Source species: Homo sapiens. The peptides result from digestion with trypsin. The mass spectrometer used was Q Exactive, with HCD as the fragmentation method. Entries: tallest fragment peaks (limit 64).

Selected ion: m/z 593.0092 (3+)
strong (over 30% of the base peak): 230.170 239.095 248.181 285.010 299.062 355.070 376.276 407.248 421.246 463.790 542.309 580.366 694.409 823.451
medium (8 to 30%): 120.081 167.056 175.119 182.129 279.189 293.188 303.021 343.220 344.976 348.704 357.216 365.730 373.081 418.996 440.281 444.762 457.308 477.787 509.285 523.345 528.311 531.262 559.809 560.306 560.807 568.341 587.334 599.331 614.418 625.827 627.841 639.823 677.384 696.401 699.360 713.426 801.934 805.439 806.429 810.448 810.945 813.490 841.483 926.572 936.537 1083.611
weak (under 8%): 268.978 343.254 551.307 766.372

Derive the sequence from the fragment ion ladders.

Given a precursor m/z of 593.0092 and a charge of 3+, the neutral mass equals 1776.006 Da.

The y-ion series, read from the C-terminus, with a start of 19.018 (water plus a proton):
y1 376.276: +357.258 = K(+229.16)
y2 523.345: +147.069 = F
y3 580.366: +57.021 = G
y4 694.409: +114.043 = N
y5 823.451: +129.042 = E
y6 936.537: +113.086 = L/I
Whole peptide (MH+) minus the last y ion: 840.48 = residues not identified by this step

With a proton (1.007) as the starting point, the b ladder from the N-terminus reads:
b2 457.308: +456.301 = a gap consistent with A + R, or L/I + N, or Q + V, after taking off the terminal +229.16
b4 713.426: +256.118 = perhaps Q + Q
b5 841.483: +128.057 = Q
b7 1083.611: +242.128 = a gap consistent with E + L/I

Together the steps give {456.301}{256.118}QLENGFK(+229.16), with each open stretch written as its mass. L stands for leucine or isoleucine, which have the same mass.

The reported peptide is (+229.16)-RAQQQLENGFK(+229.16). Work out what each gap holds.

(+229.16)-RA weighs 456.301, for the gap of 456.301.
QQ weighs 256.117, for the gap of 256.118.
The whole peptide comes to 1776.005 Da, against 1776.006 measured.

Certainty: near certain, 99%
Assigned peaks: y1 376.276, y2 523.345, y3 580.366, y4 694.409, y5 823.451, y6 936.537, b2 457.308, b3²⁺ 293.188, b4 713.426, b4²⁺ 357.216, b5 841.483, b5²⁺ 421.246, b6²⁺ 477.787, b7 1083.611, b7²⁺ 542.309, b8²⁺ 599.331, b9²⁺ 627.841, y4-NH3 677.384, y5-H2O 805.439, y5-NH3 806.429, b2-NH3 440.281, b3-NH3 568.341, b4-NH3 696.401, b4-NH3²⁺ 348.704, a5 813.490, precursor-NH3³⁺ 587.334, F immonium 120.081, cleaved tag 230.170